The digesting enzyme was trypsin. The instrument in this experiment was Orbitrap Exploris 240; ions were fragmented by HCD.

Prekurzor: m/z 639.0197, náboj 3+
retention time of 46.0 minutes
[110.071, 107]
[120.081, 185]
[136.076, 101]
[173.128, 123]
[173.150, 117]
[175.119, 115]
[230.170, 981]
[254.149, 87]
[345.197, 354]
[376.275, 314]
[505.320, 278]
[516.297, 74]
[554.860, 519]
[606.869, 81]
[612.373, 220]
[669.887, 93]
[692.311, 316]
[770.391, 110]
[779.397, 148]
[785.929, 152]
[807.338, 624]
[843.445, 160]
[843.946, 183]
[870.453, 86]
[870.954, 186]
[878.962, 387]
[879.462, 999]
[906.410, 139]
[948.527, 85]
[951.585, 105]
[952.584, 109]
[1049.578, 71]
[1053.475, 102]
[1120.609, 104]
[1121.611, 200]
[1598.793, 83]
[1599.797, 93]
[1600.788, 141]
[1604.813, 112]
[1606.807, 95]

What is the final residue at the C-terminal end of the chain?
Lysine, i.e. K.

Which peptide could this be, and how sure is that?
[TMT6plex]-DMTDDVFK[TMT6plex]EK[TMT6plex] - near certain

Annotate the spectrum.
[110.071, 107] [unknown]
[120.081, 185] [imm. F]
[136.076, 101] [unknown]
[173.128, 123] [unknown]
[173.150, 117] [unknown]
[175.119, 115] [unknown]
[230.170, 981] [whole tag]
[254.149, 87] [unknown]
[345.197, 354] [b1]
[376.275, 314] [y1]
[505.320, 278] [y2]
[516.297, 74] [unknown]
[554.860, 519] [y5^2+]
[606.869, 81] [unknown]
[612.373, 220] [y6^2+]
[669.887, 93] [y7^2+]
[692.311, 316] [b4]
[770.391, 110] [b9^2+]
[779.397, 148] [unknown]
[785.929, 152] [y9^2+]
[807.338, 624] [b5]
[843.445, 160] [unknown]
[843.946, 183] [unknown]
[870.453, 86] [unknown]
[870.954, 186] [unknown]
[878.962, 387] [unknown]
[879.462, 999] [unknown]
[906.410, 139] [b6]
[948.527, 85] [unknown]
[951.585, 105] [unknown]
[952.584, 109] [unknown]
[1049.578, 71] [unknown]
[1053.475, 102] [b7]
[1120.609, 104] [unknown]
[1121.611, 200] [unknown]
[1598.793, 83] [unknown]
[1599.797, 93] [unknown]
[1600.788, 141] [unknown]
[1604.813, 112] [unknown]
[1606.807, 95] [unknown]

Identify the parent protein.
Formimidoyltransferase-cyclodeaminase (Ftcd, Q91XD4), residues 504 to 513.

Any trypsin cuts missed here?
Missed cleavages: 1; C-terminal to K8.

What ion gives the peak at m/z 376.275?
That's y1 at m/z 376.275, in other words the last residue (K), charge 1+.